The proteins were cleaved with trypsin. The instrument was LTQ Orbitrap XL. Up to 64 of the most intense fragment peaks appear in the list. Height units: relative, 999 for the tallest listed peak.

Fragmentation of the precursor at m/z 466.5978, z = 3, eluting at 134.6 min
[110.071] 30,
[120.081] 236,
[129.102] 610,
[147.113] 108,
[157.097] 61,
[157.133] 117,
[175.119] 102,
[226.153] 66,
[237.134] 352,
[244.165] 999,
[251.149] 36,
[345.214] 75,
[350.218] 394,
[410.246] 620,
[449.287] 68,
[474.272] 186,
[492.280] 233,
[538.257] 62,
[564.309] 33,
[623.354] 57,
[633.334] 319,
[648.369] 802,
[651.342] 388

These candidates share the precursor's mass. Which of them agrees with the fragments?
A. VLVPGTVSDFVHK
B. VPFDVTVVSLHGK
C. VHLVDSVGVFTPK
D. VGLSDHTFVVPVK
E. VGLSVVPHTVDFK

Choice C, VHLVDSVGVFTPK. Looking at matched b and y ions, we get 1 for A, 1 for B, 10 for C, 2 for D and 2 for E.

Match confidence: 99%
Assigned peaks:
110.071,Imm-H
120.081,Imm-F
129.102,y1-H2O
147.113,y1
157.097,internal VG
226.153,y2-H2O
237.134,b2
244.165,y2
251.149,internal HL
345.214,y3
350.218,b3
449.287,b4
474.272,y4-H2O
492.280,y4
564.309,b5
623.354,a6
633.334,b6-H2O
648.369,y6
651.342,b6